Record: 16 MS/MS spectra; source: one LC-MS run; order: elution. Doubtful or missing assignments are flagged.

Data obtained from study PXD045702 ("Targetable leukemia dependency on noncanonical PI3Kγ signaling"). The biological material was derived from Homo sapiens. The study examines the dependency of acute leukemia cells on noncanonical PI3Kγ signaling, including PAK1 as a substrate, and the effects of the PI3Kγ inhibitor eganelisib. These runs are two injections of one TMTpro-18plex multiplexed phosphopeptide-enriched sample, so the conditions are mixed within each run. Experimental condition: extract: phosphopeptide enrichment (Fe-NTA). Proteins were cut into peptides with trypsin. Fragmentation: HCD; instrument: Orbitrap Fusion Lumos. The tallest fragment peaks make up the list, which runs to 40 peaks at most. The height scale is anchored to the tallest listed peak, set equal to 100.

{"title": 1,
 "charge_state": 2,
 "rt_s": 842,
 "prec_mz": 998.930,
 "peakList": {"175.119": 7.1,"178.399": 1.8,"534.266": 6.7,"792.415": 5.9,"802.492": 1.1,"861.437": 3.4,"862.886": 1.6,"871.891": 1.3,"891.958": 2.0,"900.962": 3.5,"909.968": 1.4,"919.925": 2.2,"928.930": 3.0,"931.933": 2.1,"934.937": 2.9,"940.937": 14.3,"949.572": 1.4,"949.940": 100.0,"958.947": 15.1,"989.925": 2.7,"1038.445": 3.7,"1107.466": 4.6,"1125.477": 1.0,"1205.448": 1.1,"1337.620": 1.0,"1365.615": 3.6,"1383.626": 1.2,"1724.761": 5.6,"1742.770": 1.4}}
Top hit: [TMTpro]-ERSDS[Phospho]GGSSSEPFDR [80%]
Assignments:
parent-H3PO4²⁺ 949.940
y1 175.119
y4 534.266
b4 792.415
b14-H3PO4 1724.761
y11-H3PO4 1107.466
y10 1038.445
b11-H3PO4 1365.615
b5-H3PO4 861.437
parent-H2O²⁺ 989.925
b14-H3PO4²⁺ 862.886
y11 1205.448

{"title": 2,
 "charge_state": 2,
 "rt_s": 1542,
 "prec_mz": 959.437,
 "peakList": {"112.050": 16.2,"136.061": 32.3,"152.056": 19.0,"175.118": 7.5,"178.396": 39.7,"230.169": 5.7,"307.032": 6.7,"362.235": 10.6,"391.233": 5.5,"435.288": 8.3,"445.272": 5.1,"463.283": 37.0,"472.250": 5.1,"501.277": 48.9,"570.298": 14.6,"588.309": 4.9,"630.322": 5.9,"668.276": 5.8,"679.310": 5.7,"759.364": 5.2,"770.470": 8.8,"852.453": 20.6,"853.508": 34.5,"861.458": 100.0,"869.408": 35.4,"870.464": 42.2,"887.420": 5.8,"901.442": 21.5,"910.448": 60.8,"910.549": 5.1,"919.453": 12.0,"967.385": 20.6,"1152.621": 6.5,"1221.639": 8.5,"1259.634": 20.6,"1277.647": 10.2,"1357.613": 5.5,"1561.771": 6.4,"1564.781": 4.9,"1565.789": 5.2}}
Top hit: [TMTpro]-GTPPLT[Phospho]PSDS[Phospho]PQTR [98%]
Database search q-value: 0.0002
Source protein: Zinc finger CCHC domain-containing protein 8 (ZCCHC8, Q6NZY4)
Residues: 491-504
Assignments:
parent-H3PO4²⁺ 910.448
y4 501.277
b2 463.283
y8-H3PO4 869.408
b6-H3PO4 853.508
y8 967.385
y5-H3PO4 570.298
b1 362.235
b5 770.470
a2 435.288
y1 175.118
b9-H3PO4 1152.621
y5 668.276
y12-H3PO4²⁺ 679.310
y12-H3PO4 1357.613
b2-H2O 445.272

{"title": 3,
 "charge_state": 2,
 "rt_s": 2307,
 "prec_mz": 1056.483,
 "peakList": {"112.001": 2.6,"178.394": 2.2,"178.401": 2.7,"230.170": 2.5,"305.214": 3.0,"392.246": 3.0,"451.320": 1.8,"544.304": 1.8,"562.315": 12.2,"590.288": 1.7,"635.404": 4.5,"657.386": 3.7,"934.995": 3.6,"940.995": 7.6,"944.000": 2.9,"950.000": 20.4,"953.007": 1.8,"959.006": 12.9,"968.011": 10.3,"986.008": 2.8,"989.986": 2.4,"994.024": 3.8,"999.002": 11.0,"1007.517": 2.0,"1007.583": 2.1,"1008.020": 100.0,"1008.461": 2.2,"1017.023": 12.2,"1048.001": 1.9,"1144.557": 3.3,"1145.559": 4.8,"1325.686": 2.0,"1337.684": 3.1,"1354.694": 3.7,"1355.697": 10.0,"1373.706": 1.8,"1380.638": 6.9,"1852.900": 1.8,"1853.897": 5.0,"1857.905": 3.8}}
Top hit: [TMTpro]-SST[Phospho]PLPTIS[Phospho]SSAENTR [20%]; else [TMTpro]-SST[Phospho]PLPTISS[Phospho]SAENTR [20%]; else [TMTpro]-SS[Phospho]TPLPTIS[Phospho]SSAENTR [10%]; else [TMTpro]-SS[Phospho]TPLPTISS[Phospho]SAENTR [10%]
Positional isomers that this scan does not fully resolve.
Assignments (best match):
b3-H3PO4 562.315
y13-H3PO4 1354.694
y11-H3PO4 1144.557
b10-H3PO4 1337.684
b1 392.246
whole tag 305.214
y5 590.288

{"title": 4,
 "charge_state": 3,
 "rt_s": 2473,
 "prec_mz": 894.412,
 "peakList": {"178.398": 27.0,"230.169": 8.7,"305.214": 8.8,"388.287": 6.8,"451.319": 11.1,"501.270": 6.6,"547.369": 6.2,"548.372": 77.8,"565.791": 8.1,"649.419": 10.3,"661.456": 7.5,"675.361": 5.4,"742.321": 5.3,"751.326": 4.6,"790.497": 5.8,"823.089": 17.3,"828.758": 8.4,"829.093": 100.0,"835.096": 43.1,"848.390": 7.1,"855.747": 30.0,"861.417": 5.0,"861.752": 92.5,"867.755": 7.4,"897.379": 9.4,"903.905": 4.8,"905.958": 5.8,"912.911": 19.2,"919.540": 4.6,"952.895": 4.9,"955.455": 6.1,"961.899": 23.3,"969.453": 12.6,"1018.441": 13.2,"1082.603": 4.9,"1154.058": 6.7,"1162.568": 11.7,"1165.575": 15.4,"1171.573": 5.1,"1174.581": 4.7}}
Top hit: [TMTpro]-T[Phospho]ASETRS[Phospho]EGSEYEEIPK[TMTpro] [20%]; else [TMTpro]-T[Phospho]ASETRSEGS[Phospho]EYEEIPK[TMTpro] [20%]; else [TMTpro]-TAS[Phospho]ETRS[Phospho]EGSEYEEIPK[TMTpro] [15%]; else [TMTpro]-TAS[Phospho]ETRSEGS[Phospho]EYEEIPK[TMTpro] [15%]
Positional isomers that this scan does not fully resolve.
Assignments (best match):
parent-H3PO4³⁺ 861.752
y2 548.372
b14-H3PO4²⁺ 961.899
b15-H3PO4²⁺ 1018.441
y1 451.319
b13-H3PO4²⁺ 897.379
whole tag 305.214
y3 661.456
y13-H3PO4²⁺ 905.958
y4 790.497
b4-H3PO4 675.361
y6 1082.603
y5 919.540
b11-H3PO4²⁺ 751.326

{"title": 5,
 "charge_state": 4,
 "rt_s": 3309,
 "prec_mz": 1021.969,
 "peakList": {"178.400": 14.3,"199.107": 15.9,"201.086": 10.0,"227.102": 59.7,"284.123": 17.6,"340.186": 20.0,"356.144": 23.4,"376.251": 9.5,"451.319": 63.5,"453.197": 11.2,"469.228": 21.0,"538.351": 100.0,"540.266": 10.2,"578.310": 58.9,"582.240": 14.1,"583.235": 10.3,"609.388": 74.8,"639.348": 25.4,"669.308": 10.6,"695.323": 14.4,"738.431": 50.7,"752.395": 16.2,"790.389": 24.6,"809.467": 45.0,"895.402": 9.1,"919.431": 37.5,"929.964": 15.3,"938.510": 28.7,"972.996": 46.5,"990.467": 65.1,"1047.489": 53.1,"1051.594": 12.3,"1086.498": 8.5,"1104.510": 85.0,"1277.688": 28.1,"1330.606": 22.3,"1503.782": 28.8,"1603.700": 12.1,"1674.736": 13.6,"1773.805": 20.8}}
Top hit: [TMTpro]-ASDPDEAGGPEGSEAVQSGT[Phospho]PEEPEPELEAEASK[TMTpro] [55%]; else [TMTpro]-ASDPDEAGGPEGSEAVQS[Phospho]GTPEEPEPELEAEASK[TMTpro] [45%]
Positional isomers that this scan does not fully resolve.
Source protein: Nucleolar protein 3 (NOL3, O60936)
Residues: 130-163
Assignments (best match):
y2 538.351
b9 1104.510
y3 609.388
b7 990.467
y1 451.319
internal PE 227.102
b3 578.310
b8 1047.489
y4 738.431
y5 809.467
b6 919.431
y11 1503.782
y6 938.510
y9 1277.688
y9²⁺ 639.348
b5 790.389
internal PEE 356.144
b11 1330.606
internal EPEL 469.228
b16 1773.805
internal PEL 340.186
internal GPE 284.123
y11²⁺ 752.395
internal PE-CO 199.107
y14²⁺ 929.964
internal PEPELE 695.323
internal PEEPE 582.240
b15 1674.736
y7 1051.594
b14 1603.700
internal PEEP 453.197
internal PELEAE 669.308
internal PELEA 540.266
internal EA 201.086
b1 376.251
b9-H2O 1086.498

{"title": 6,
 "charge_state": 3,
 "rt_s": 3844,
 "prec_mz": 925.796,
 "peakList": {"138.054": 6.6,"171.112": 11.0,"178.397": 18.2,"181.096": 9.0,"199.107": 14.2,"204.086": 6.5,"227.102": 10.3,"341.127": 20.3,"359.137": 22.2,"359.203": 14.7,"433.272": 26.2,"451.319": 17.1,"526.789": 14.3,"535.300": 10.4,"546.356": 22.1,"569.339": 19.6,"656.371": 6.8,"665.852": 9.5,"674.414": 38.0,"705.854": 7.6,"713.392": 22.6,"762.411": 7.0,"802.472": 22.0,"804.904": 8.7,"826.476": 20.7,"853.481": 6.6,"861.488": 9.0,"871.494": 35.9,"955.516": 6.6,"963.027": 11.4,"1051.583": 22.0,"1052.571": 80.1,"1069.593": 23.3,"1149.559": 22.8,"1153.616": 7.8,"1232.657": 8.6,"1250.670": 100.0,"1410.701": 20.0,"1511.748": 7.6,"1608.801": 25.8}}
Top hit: [TMTpro]-QLQQS[Phospho]PTPTC[Carbamidomethyl]PTPELGSPLPSR [98%]
Source protein: Codanin-1 (CDAN1, Q8IWY9)
Residues: 261-282
Assignments:
y12 1250.670
y10 1052.571
b3 674.414
b5-H3PO4 871.494
b1 433.272
y15 1608.801
b7-H3PO4 1069.593
b7-H2O 1149.559
y7 713.392
internal PTC[Carbamidomethyl] 359.137
b2 546.356
b4 802.472
y8 826.476
internal PTC[Carbamidomethyl]-H2O 341.127
y13 1410.701
y5 569.339
y3 359.203
y10²⁺ 526.789
internal PT 199.107
internal LG 171.112
internal PE 227.102
internal PT-H2O 181.096
y15²⁺ 804.904
y12-H2O 1232.657
y11 1153.616
y13²⁺ 705.854
y14 1511.748
y6 656.371
y9 955.516

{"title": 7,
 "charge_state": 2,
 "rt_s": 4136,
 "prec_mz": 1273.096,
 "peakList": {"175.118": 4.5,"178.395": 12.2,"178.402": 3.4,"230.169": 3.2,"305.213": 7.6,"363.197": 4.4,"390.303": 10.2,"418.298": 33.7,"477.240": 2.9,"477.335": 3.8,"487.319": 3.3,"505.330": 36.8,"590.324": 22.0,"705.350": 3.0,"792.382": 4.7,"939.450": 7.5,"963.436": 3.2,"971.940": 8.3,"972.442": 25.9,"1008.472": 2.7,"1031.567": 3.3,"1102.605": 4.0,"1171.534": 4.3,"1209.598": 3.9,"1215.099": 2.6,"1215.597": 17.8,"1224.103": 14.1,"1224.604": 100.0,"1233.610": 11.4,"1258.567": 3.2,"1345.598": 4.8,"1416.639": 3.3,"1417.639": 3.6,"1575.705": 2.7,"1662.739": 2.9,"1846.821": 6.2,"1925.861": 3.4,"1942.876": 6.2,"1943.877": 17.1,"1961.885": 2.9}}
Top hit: [TMTpro]-LSPPSSSAASSYS[Phospho]FSDLNSTR [95%]
Source protein: Emerin (EMD, P50402)
Residues: 48-68
Assignments:
b2 505.330
b1 418.298
y5 590.324
parent-H3PO4²⁺ 1224.103
a1 390.303
y19-H3PO4²⁺ 971.940
whole tag 305.213
y8 939.450
y19-H3PO4 1942.876
y12-H3PO4 1345.598
y7 792.382
y1 175.118
y3 363.197
y10-H3PO4 1171.534
b9 1102.605
a2 477.335
y13-H3PO4 isotope 1417.639
b8 1031.567
y13-H3PO4 1416.639
b2-H2O 487.319
y11-H3PO4 1258.567
y6 705.350
y4 477.240
y9-H3PO4 1008.472

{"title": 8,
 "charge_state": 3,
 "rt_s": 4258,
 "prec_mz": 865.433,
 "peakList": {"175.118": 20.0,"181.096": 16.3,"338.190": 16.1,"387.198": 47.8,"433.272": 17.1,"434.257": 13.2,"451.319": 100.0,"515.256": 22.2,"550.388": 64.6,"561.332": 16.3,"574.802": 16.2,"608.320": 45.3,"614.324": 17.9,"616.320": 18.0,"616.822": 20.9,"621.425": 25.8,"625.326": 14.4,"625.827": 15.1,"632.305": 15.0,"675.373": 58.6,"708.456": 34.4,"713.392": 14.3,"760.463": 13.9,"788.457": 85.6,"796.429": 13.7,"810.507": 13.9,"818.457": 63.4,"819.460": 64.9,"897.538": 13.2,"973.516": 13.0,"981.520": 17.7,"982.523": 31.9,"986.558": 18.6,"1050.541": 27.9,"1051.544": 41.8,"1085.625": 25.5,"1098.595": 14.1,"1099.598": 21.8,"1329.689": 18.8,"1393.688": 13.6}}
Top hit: [TMTpro]-QQNLPTVTS[Phospho]PGNLM[Oxidation]VVQPDR [90%]; else [TMTpro]-QQNLPTVT[Phospho]SPGNLM[Oxidation]VVQPDR [10%]
Positional isomers that this scan does not fully resolve.
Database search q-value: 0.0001
Source protein: Phosphoinositide 3-kinase adapter protein 1 (PIK3AP1, Q6ZUJ8)
Residues: 166-185
Assignments (best match):
b4 788.457
b3 675.373
y3 387.198
b7 1085.625
y4 515.256
y1 175.118
b6 986.558
y5 614.324
b1 433.272
b2 561.332
y6 713.392
a4 760.463
y7-CH4SO 796.429
y8 973.516

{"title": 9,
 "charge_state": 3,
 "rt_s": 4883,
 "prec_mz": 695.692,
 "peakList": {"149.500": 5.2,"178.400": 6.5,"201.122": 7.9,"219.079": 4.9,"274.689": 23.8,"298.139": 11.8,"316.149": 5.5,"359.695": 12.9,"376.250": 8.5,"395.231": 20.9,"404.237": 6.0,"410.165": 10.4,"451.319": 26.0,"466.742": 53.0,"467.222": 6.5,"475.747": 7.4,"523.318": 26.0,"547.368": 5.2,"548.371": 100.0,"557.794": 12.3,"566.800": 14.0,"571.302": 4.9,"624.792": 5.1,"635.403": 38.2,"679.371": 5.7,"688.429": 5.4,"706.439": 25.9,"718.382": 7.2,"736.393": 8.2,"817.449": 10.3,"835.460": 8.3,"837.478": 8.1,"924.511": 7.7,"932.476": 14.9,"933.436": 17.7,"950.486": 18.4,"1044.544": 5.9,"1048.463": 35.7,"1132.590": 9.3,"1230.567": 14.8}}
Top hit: [TMTpro]-AFSS[Phospho]GVDLSMASPK[TMTpro] [55%]; else [TMTpro]-AFS[Phospho]SGVDLSMASPK[TMTpro] [45%]
Positional isomers that this scan does not fully resolve.
Source protein: E3 ubiquitin-protein ligase RNF135 (RNF135, Q8IUD6)
Residues: 173-186
Assignments (best match):
y2 548.371
y3 635.403
b7 1048.463
y1 451.319
b2 523.318
y4 706.439
y2²⁺ 274.689
b7-H3PO4 950.486
b6 933.436
b9-H2O 1230.567
internal DLS-H2O 298.139
b1 376.250
b6-H3PO4 835.460
b5-H3PO4 736.393
y5 837.478
internal LS 201.122
y6 924.511
b4-H3PO4 679.371
internal DLS 316.149
y4-H2O 688.429
internal SM 219.079

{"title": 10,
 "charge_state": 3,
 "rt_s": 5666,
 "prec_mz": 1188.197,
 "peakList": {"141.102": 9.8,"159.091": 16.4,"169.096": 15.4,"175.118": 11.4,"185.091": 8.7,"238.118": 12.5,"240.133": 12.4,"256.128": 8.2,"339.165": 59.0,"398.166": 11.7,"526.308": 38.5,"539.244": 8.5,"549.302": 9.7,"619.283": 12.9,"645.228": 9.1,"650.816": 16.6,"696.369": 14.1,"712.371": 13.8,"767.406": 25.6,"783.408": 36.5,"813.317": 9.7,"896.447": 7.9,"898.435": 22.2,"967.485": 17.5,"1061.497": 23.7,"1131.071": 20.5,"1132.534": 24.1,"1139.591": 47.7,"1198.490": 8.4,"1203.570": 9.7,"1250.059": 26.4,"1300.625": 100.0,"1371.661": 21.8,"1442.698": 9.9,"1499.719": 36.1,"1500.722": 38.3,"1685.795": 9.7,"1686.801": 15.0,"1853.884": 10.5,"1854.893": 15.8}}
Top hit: [Acetyl]-SAPSAT[Phospho]PIFAPGENC[Carbamidomethyl]SPAWGAAPAAYDAADTHLR [55%]; else [Acetyl]-SAPS[Phospho]ATPIFAPGENC[Carbamidomethyl]SPAWGAAPAAYDAADTHLR [15%]; else [Acetyl]-SAPSATPIFAPGENC[Carbamidomethyl]S[Phospho]PAWGAAPAAYDAADTHLR [15%]; else [Acetyl]-S[Phospho]APSATPIFAPGENC[Carbamidomethyl]SPAWGAAPAAYDAADTHLR [10%]
Positional isomers that this scan does not fully resolve.
Source protein: Guanidinoacetate N-methyltransferase (GAMT, Q14353)
Residues: 2-35
Assignments (best match):
y12 1300.625
y4 526.308
y15 isotope 1500.722
y7 783.408
y15 1499.719
y10 1132.534
y9 1061.497
y8 898.435
y13 1371.661
b10-H3PO4 967.485
y12²⁺ 650.816
imm(W) 159.091
y18 isotope 1854.893
internal AP 169.096
y16 isotope 1686.801
y6 712.371
internal APS-H2O 238.118
internal AAP 240.133
internal PGEN 398.166
y1 175.118
y18 1853.884
y14 1442.698
internal AP-CO 141.102
y16 1685.795
y11 1203.570
internal PGENC[Carbamidomethyl]S 645.228
internal PS 185.091
b6-H3PO4 539.244
internal APS 256.128
b9-H3PO4 896.447

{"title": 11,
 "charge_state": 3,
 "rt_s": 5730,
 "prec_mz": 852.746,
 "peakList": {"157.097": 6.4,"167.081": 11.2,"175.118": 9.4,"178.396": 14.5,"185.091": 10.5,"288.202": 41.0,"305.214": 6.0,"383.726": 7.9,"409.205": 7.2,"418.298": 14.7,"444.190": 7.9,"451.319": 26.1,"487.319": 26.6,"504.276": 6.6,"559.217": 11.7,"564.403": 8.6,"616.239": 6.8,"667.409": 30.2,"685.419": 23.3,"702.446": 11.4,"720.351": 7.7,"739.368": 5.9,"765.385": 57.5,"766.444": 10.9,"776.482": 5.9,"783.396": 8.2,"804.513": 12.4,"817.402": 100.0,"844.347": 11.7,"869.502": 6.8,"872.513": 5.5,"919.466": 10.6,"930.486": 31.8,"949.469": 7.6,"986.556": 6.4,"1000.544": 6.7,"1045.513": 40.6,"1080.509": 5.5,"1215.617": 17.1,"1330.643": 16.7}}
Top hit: [TMTpro]-LS[Phospho]PTPSMQDGLDLPSETDLR [98%]
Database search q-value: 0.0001
Source protein: Cyclin-L1 (CCNL1, Q9UK58)
Residues: 64-83
Assignments:
y7 817.402
b4-H2O 765.385
y2 288.202
y9 1045.513
y8 930.486
b2-H3PO4 487.319
b4-H3PO4 685.419
y11 1215.617
y12 1330.643
b1 418.298
internal PSMQD 559.217
internal PS-H2O 167.081
internal PS 185.091
y1 175.118
b4 783.396
internal PSMQ 444.190
y6 720.351
b6-H2O 949.469
y7²⁺ 409.205
b6-H3PO4 869.502
internal PSMQDG 616.239
b7-H3PO4 1000.544
y4 504.276
internal PS-CO 157.097
whole tag 305.214
b7-H2O 1080.509

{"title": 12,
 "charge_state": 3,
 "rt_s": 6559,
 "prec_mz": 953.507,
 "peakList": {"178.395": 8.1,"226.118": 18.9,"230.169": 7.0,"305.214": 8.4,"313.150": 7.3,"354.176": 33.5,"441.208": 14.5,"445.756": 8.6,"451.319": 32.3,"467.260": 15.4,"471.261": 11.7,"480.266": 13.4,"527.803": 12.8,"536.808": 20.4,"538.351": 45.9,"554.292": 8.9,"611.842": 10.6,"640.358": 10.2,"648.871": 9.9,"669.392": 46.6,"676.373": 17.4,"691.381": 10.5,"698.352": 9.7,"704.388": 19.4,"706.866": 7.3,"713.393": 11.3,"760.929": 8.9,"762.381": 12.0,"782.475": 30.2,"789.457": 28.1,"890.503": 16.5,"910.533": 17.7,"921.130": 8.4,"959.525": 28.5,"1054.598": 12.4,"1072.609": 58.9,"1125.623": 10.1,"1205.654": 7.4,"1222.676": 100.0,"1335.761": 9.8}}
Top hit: [TMTpro]-FSHLTS[Phospho]LPQQLPSQQLMSK[TMTpro] [99%]
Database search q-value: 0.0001
Source protein: La-related protein 1 (LARP1, Q6PKG0)
Residues: 579-597
Assignments:
y8 1222.676
b7-H3PO4 1072.609
y3 669.392
y2 538.351
internal PQQ 354.176
y1 451.319
y4 782.475
b6-H3PO4 959.525
b4 789.457
b7-H3PO4²⁺ 536.808
internal PQ 226.118
y5 910.533
b3 676.373
b5 890.503
internal LPQQ 467.260
internal PSQQ 441.208
b6-H3PO4²⁺ 480.266
b10²⁺ 762.381
b10-H3PO4²⁺ 713.393
y8²⁺ 611.842
y7 1125.623
y9 1335.761
b9²⁺ 698.352
internal PSQQL 554.292
b5²⁺ 445.756
whole tag 305.214
y8-NH3 1205.654
internal PSQ 313.150

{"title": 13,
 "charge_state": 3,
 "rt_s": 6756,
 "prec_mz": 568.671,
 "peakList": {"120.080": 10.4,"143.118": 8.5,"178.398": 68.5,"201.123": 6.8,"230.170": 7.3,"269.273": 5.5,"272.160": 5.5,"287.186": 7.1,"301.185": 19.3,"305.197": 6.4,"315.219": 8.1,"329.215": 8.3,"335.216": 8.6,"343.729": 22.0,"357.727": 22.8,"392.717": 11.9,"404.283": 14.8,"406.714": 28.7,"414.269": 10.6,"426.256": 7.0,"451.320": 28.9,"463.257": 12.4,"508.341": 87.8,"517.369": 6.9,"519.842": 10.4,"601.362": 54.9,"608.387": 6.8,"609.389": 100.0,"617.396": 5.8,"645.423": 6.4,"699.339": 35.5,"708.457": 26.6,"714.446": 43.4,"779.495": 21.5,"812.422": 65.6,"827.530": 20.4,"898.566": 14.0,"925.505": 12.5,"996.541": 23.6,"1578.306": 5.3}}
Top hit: [TMTpro]-VS[Phospho]QLLAVTGK[TMTpro] [99%]
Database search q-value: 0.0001
Source protein: Core-binding factor subunit beta (CBFB, Q13951)
Residues: 168-177
Assignments:
y3 609.389
y2 508.341
b4 812.422
b3-H3PO4 601.362
b4-H3PO4 714.446
b3 699.339
y1 451.320
y4 708.457
b6 996.541
y5 779.495
b5-H3PO4 827.530
b1 404.283
b6-H3PO4 898.566
b5 925.505
internal VT 201.123
y3²⁺ 305.197
internal AVT 272.160

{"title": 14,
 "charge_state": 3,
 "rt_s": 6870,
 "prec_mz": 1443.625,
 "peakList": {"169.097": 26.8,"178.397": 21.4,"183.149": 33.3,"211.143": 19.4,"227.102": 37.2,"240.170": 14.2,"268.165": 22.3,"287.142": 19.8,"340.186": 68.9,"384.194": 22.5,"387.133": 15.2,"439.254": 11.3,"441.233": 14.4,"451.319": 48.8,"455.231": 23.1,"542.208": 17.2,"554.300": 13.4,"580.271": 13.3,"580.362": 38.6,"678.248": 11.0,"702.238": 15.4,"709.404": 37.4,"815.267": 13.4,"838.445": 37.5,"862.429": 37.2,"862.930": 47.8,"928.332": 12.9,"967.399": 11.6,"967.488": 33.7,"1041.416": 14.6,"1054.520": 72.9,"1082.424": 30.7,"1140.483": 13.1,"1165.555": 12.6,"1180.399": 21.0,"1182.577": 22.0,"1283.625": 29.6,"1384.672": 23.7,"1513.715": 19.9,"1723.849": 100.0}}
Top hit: [Acetyl]-MLPAVGS[Phospho]ADEEEDPAEEDC[Carbamidomethyl]PELVPIETTQSEEEEK[TMTpro] [90%]
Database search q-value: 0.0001
Source protein: Zinc-regulated GTPase metalloprotein activator 1A (ZNG1A, Q9BRT8)
Residues: 1-35
Assignments:
y12 1723.849
y6 1054.520
internal PEL 340.186
y1 451.319
y12²⁺ isotope 862.930
y2 580.362
y4 838.445
y3 709.404
internal PE 227.102
y12²⁺ 862.429
y5 967.488
internal LP-CO 183.149
y8 1283.625
internal PA 169.097
y9 1384.672
b4 455.231
b3 384.194
internal PAV 268.165
y7 1182.577
y10 1513.715
b2 287.142
internal LP 211.143
internal PAEED 542.208
internal PAEEDC[Carbamidomethyl] 702.238
internal C[Carbamidomethyl]PE 387.133
internal PIET 441.233
b5 554.300
y7-NH3 1165.555
internal PELV 439.254

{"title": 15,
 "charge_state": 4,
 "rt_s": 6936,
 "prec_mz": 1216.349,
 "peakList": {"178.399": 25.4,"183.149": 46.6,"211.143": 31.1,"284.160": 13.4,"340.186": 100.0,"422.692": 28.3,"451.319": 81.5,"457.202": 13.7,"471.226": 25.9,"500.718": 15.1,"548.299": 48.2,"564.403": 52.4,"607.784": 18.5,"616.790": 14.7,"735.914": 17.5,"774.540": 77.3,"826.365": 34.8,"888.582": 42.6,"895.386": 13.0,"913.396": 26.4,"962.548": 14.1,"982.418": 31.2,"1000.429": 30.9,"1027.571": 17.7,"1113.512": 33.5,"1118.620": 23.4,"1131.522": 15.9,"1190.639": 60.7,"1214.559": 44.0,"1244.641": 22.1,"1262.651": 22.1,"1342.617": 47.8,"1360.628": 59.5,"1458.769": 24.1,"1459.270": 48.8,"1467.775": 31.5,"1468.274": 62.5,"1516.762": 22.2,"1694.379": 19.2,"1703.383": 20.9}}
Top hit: [TMTpro]-SSS[Phospho]PTS[Phospho]SLTQPIEMPTLSSSPTEERPTVGPGQQDNPLLK[TMTpro] [20%]; else [TMTpro]-SSS[Phospho]PTSSLTQPIEMPTLSSS[Phospho]PTEERPTVGPGQQDNPLLK[TMTpro] [15%]; else [TMTpro]-SSS[Phospho]PT[Phospho]SSLTQPIEMPTLSSSPTEERPTVGPGQQDNPLLK[TMTpro] [15%]; else [TMTpro]-S[Phospho]SSPTS[Phospho]SLTQPIEMPTLSSSPTEERPTVGPGQQDNPLLK[TMTpro] [5%]
Positional isomers that this scan does not fully resolve.
Assignments (best match):
internal PIE 340.186
y1 451.319
y4 774.540
y25-NH3²⁺ 1468.274
y19²⁺ 1190.639
y2 564.403
b3-H3PO4 548.299
b10-H3PO4 1342.617
internal PI-CO 183.149
b9-H3PO4 1214.559
y5 888.582
b5-H2O 826.365
b8-H3PO4 1113.512
y25-H2O²⁺ 1467.775
internal PI 211.143
b7-H3PO4 1000.429
b6-H3PO4 913.396
internal PIEM 471.226
y29-NH3²⁺ 1703.383
y11²⁺ 735.914
y15²⁺ 962.548

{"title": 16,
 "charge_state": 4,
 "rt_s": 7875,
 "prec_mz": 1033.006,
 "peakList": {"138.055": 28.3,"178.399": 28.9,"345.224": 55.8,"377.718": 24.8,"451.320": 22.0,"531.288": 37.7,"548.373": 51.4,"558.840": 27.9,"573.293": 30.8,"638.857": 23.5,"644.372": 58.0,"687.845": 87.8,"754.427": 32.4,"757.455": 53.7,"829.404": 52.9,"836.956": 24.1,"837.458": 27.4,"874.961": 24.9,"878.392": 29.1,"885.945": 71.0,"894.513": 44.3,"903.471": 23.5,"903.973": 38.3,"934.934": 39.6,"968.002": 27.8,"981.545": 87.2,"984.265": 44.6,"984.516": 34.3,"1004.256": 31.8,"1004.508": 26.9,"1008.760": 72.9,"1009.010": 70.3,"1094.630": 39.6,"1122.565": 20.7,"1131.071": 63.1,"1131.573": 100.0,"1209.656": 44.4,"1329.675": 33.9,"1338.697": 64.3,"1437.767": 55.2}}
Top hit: [TMTpro]-S[Phospho]HRSPLT[Phospho]AASPGELPTEGAGPDVVEDISHLLADVAR [25%]; else [TMTpro]-SHRS[Phospho]PLT[Phospho]AASPGELPTEGAGPDVVEDISHLLADVAR [20%]; else [TMTpro]-SHRS[Phospho]PLTAAS[Phospho]PGELPTEGAGPDVVEDISHLLADVAR [20%]; else [TMTpro]-S[Phospho]HRSPLTAAS[Phospho]PGELPTEGAGPDVVEDISHLLADVAR [20%]
Positional isomers that this scan does not fully resolve.
Source protein: Rho GTPase-activating protein 45 (ARHGAP45, Q92619)
Residues: 90-125
Assignments (best match):
y22²⁺ isotope 1131.573
b10-H3PO4²⁺ 687.845
y9 981.545
b14-H3PO4²⁺ 885.945
y12 1338.697
y22²⁺ 1131.071
y6 644.372
y3 345.224
y13 1437.767
y7 757.455
b13-H3PO4²⁺ 829.404
y11 1209.656
y8 894.513
y10 1094.630
b14²⁺ 934.934
y17²⁺ isotope 903.973
y5 531.288
b4-H3PO4 754.427
b7-H3PO4²⁺ 573.293
b13²⁺ 878.392
y16²⁺ 874.961
b4-H3PO4²⁺ 377.718
y17²⁺ 903.471
y22-NH3²⁺ 1122.565